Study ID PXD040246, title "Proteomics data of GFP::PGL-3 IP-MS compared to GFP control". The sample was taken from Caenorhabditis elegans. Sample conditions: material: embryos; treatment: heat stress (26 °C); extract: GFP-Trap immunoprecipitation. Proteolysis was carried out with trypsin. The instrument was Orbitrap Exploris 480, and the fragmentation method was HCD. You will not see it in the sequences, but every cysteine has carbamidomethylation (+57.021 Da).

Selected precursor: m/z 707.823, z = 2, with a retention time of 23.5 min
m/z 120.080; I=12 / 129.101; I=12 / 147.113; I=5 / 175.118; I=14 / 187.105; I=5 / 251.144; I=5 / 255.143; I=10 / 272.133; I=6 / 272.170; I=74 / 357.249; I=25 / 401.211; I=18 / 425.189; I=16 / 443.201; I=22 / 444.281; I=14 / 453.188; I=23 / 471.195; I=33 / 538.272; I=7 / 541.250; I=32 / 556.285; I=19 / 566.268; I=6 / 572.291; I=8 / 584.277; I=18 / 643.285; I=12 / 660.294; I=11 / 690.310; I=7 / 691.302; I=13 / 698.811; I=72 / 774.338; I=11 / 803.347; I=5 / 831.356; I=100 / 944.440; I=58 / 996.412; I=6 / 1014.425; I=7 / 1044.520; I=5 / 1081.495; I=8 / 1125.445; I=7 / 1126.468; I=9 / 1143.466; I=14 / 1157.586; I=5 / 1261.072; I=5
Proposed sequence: EGFHLGNGSDEPR [secure, 99%]
Calculated monoisotopic mass: 1413.6273 Da | Intensity explained: 78% | Species: Caenorhabditis elegans
Peak identities:
m/z 120.080; I=12 (Imm-F) / 129.101; I=12 (none) / 147.113; I=5 (none) / 175.118; I=14 (y1) / 187.105; I=5 (none) / 251.144; I=5 (none) / 255.143; I=10 (y2-NH3) / 272.133; I=6 (none) / 272.170; I=74 (y2) / 357.249; I=25 (none) / 401.211; I=18 (y3) / 425.189; I=16 (none) / 443.201; I=22 (a4) / 444.281; I=14 (none) / 453.188; I=23 (b4-H2O) / 471.195; I=33 (b4) / 538.272; I=7 (none) / 541.250; I=32 (y10^2+) / 556.285; I=19 (a5) / 566.268; I=6 (b5-H2O) / 572.291; I=8 (none) / 584.277; I=18 (b5) / 643.285; I=12 (none) / 660.294; I=11 (y6) / 690.310; I=7 (none) / 691.302; I=13 (none) / 698.811; I=72 (prec-H2O^2+) / 774.338; I=11 (y7) / 803.347; I=5 (none) / 831.356; I=100 (y8) / 944.440; I=58 (y9) / 996.412; I=6 (b10-H2O) / 1014.425; I=7 (b10) / 1044.520; I=5 (none) / 1081.495; I=8 (y10) / 1125.445; I=7 (b11-H2O) / 1126.468; I=9 (none) / 1143.466; I=14 (b11) / 1157.586; I=5 (none) / 1261.072; I=5 (none)